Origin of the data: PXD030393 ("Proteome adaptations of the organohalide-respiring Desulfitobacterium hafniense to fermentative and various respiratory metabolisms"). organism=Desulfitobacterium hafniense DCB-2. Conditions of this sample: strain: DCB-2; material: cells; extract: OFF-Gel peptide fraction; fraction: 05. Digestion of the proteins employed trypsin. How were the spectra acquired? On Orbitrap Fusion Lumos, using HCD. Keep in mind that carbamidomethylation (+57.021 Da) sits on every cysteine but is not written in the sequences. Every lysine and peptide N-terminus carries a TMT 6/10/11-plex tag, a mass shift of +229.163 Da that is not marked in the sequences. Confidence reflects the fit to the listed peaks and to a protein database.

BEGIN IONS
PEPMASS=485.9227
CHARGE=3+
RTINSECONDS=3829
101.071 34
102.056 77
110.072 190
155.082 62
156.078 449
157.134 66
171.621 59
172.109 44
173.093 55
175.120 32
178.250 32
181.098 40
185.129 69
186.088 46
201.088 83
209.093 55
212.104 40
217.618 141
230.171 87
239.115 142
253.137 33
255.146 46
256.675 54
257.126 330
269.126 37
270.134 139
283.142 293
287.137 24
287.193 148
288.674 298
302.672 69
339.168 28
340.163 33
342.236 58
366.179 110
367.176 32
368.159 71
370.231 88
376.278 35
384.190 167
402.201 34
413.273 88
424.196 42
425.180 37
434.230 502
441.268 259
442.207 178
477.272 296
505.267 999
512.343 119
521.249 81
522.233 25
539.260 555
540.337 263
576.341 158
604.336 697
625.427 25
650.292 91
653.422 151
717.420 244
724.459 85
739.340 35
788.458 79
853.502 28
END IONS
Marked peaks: y1 156.078; y2 257.126; y4 442.207; y5 539.260; y5^2+ 270.134; y7 739.340; b1 287.193; b2 434.230; b3 505.267; b4 604.336; b5 717.420; b6 788.458; y2-18 239.115; y3-18 367.176; y3-17 368.159; y4-18 424.196; y4-17 425.180; y5-18 521.249; y5-17 522.233; y6-18 650.292; b2-64 370.231; b3-64 441.268; b4-64 540.337; b5-64 653.422; b6-64 724.459; b7-64 853.502; a3 477.272; a4 576.341; internal PG 155.082; internal LA-28 157.134; internal AE-28 173.093; internal LA 185.129; internal GQ 186.088; internal AE 201.088; internal GQT-18 269.126; internal PGQ 283.142; internal GQT 287.137; internal PGQT 384.190; immonium Q 101.071; immonium E 102.056; immonium H 110.072; intact tag 230.171
Top candidate: GM(ox)AVLAEPGQTH (0.99)
Mods: oxidation on M2; Chemical formula: C59[13C]4H103N16[15N]O20S; Precursor mass error: +5.0 ppm; Share of listed intensity explained: 84%; From protein: Cupin 2 conserved barrel domain protein (Dhaf_4381, B8FVI4); Taxon: Desulfitobacterium hafniense; Precursor neutral mass: 1454.746 Da; Peptide ends: one end was not made by the enzyme; Stretches of unproven order: G9-Q10